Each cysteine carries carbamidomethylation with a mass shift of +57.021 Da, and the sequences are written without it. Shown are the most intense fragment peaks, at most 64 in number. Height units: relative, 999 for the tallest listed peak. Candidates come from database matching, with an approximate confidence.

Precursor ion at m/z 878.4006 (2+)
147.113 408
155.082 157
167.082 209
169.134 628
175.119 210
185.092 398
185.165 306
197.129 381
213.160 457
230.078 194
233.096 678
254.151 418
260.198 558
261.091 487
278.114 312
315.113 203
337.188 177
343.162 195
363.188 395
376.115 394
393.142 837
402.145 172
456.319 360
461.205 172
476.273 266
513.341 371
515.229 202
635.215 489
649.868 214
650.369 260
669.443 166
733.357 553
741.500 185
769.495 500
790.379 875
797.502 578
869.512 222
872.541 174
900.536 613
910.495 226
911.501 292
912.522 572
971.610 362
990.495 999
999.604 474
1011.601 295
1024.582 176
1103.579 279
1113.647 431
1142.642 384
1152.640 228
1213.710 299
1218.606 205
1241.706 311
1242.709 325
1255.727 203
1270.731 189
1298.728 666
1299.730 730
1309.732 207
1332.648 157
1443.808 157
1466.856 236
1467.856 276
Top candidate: EMYNDIISGPCLTDK
Estimated probability: 0.99
PTMs: only the fixed ones
Formula: C74H118N18O27S2
Theoretical neutral mass: 1754.7855 Da
Error: +0.6 ppm
Bond coverage: 10 of 14
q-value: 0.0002
Neutral mass: 1754.787 Da
Explained peaks:
| m/z | ion |
|---|---|
| 147.113 | y1 |
| 233.096 | a2 |
| 261.091 | b2 |
| 315.113 | int GPC |
| 343.162 | int NDI |
| 363.188 | y3 |
| 393.142 | int YND |
| 402.145 | int SGPC |
| 476.273 | y4 |
| 635.215 | b5-H2O |
| 733.357 | y6 |
| 790.379 | y7 |
| 990.495 | y9 |
| 1103.579 | y10 |
| 1218.606 | y11 |
| 1332.648 | y12 |

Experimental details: Species sampled: Fusobacterium nucleatum subsp. nucleatum ATCC 23726. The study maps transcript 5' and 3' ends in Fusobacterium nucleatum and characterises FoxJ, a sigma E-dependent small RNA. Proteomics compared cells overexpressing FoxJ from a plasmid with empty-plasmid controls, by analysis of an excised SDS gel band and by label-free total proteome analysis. Sample details: strain: ATCC 23726; material: cells; genome: NZ_CP028109.1. The protein sample was treated with trypsin for digestion. Fragmentation: HCD; instrument: Orbitrap Fusion.